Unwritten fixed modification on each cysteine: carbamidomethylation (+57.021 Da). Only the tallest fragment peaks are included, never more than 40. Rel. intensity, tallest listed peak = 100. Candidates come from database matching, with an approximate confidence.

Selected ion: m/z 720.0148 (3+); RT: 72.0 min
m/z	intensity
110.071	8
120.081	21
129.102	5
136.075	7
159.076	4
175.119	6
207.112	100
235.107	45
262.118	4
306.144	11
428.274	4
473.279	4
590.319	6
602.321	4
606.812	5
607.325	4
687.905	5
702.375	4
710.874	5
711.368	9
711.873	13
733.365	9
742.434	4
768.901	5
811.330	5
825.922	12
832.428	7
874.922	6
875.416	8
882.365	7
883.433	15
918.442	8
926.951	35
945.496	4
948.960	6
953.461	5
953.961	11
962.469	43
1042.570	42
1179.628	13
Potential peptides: {"SFASDNNSGVHPLVMEALNR": "secure, 99%"}
PTMs: none | Molecular formula: C91H144N28O31S | Precursor error: -2.2 ppm | Neutral mass: 2157.023 Da | Residues the ladder does not order: S1-F2, S8-V10, P12-L13, A17-N19
Marked peaks: {"immonium H": 110.071, "immonium F": 120.081, "AS internal": 159.076, "y1": 175.119, "a2": 207.112, "b2": 235.107, "b3": 306.144, "y4": 473.279, "y10^2": 590.319, "y5": 602.321, "y13^2": 711.873, "y6": 733.365, "y14^2": 768.901, "y15^2": 825.922, "y7": 832.428, "y16-NH3^2": 874.922, "y16-NH3^2 iso1": 875.416, "y16^2": 883.433, "y17-NH3^2": 918.442, "y17^2": 926.951, "y18-H2O^2": 953.461, "y18-NH3^2": 953.961, "y18^2": 962.469, "y9": 1042.570, "y10": 1179.628}

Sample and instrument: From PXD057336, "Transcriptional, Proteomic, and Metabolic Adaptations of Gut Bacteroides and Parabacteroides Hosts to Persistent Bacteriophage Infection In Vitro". Digestion of the proteins employed trypsin. Acquisition details: instrument Orbitrap Exploris 480, fragmentation HCD.